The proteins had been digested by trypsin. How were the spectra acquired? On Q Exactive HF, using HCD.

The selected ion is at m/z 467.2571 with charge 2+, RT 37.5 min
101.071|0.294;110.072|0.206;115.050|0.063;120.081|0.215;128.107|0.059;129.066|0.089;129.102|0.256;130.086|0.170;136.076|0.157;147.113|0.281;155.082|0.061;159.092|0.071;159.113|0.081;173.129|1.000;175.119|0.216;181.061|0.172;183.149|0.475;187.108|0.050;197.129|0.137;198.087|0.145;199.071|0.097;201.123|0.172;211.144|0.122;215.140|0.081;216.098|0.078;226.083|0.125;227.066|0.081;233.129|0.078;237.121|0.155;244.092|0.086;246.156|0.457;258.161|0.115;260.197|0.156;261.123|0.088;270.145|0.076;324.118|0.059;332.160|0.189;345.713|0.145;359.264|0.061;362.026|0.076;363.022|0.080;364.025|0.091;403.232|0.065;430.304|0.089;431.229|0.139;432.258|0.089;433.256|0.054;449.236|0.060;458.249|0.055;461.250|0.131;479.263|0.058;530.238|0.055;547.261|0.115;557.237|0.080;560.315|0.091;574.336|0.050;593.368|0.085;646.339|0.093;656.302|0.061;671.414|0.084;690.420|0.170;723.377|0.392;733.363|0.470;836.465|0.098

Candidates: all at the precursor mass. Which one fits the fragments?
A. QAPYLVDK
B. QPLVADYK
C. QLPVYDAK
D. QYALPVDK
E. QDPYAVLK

Answer: E
b and y ion matches: 2 for A, 2 for B, 2 for C, 2 for D and 9 for E.

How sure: very high, 99%
Fragment matches: y1 = 147.113 | y2 = 260.197 | y3 = 359.264 | y4 = 430.304 | y5 = 593.368 | y6 = 690.420 | y6^2 = 345.713 | y7^2 = 403.232 | b2 = 244.092 | y1-H2O = 129.102 | y1-NH3 = 130.086 | b2-H2O = 226.083 | b2-NH3 = 227.066 | b3-NH3 = 324.118 | b5-H2O = 557.237 | b6-H2O = 656.302 | a1 = 101.071 | a2 = 216.098 | prec-H2O^2 = 458.249 | PYA internal = 332.160 | PYAV internal = 431.229 | immonium Y = 136.076